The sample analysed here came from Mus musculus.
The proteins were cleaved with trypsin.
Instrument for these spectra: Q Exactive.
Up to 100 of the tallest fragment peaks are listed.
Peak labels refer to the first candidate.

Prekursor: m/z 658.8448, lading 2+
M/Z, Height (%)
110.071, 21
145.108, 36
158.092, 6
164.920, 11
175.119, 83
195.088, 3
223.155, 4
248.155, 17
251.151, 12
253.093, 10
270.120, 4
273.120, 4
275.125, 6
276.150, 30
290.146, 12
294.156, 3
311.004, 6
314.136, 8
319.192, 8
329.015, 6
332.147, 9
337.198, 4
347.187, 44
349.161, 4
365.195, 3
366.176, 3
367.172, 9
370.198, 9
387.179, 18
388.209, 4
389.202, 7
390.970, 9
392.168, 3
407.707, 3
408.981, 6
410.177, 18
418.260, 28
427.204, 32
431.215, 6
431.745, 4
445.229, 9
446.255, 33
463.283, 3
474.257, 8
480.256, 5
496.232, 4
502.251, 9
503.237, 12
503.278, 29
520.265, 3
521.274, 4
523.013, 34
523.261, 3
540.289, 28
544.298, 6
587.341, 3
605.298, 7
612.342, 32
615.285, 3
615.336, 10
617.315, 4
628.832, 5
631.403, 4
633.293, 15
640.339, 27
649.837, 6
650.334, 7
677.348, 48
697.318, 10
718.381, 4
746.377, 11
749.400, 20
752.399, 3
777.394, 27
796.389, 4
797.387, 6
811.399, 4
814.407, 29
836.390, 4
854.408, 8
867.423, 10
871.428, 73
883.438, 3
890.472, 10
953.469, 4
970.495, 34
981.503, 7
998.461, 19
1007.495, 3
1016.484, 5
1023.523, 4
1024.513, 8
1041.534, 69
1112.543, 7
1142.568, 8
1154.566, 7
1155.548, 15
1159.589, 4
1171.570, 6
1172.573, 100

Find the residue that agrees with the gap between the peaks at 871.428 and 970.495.
For a gap of 99.067, the match is valine (V), with residue mass 99.068.

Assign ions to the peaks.
110.07 immonium H; 145.11 whole tag; 158.09 y1-NH3; 175.12 y1; 195.09 int(GH); 223.16 int(HI-CO); 248.16 a1; 251.15 int(HI); 253.09 int(HD); 273.12 y2-NH3; 275.13 int(HH); 276.15 b1; 290.15 y2; 294.16 int(VGH); 319.19 a2; 332.15 int(GHH); 347.19 b2; 365.20 int(AVGH); 366.18 int(IHD); 388.21 int(HHI); 389.20 b6++; 407.71 y6++; 410.18 y3-NH3; 418.26 a3; 427.20 y3; 431.22 int(VGHH); 445.23 int(GHHI); 446.26 b3; 503.24 int(HIHD); 503.28 b4; 521.27 y9++; 523.26 y4-NH3; 540.29 y4; 612.34 a5; 640.34 b5; 649.84 precursor-H2O++; 650.33 precursor-NH3++; 677.35 y5; 749.40 a6; 777.39 b6; 796.39 y6-H2O; 797.39 y6-NH3; 814.41 y6; 854.41 y7-NH3; 871.43 y7; 890.47 b7; 953.47 y8-NH3; 970.50 y8; 1023.52 y9-H2O; 1024.51 y9-NH3; 1041.53 y9; 1142.57 b9

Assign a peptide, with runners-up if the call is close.
[+144.1021]-MAVGHHIHDR, good